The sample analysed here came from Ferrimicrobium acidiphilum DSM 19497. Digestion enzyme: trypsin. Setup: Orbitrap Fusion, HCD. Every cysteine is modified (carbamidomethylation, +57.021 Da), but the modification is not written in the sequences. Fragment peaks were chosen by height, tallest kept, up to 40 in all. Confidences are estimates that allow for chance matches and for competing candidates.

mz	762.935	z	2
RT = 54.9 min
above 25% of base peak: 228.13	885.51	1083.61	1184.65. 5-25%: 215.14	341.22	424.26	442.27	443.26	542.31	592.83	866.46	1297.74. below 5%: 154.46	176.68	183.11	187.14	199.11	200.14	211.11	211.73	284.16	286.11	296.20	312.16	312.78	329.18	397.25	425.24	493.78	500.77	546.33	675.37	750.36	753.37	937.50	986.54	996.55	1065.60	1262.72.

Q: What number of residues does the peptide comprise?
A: Number of residues: 14.

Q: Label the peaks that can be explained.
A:
ion	m/z
y5	546.33
y6	675.37
y8	885.51
y8++	443.26
y9++	493.78
y10	1083.61
y10++	542.31
y11	1184.65
y11++	592.83
y12	1297.74
b2	228.13
b3	341.22
b4	442.27
y10-H2O	1065.60
b2-NH3	211.11
b4-H2O	424.26
b4-NH3	425.24
a2	200.14
int. IT-CO	187.14
int. TP	199.11
int. IT	215.14
int. NIT	329.18

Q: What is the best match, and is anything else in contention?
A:
* LNITPTPLESQLAK [confident, 99%]

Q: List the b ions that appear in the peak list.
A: b2, b3 and b4.

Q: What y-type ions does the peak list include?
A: y5, y6, y8, y9, y10, y11 and y12.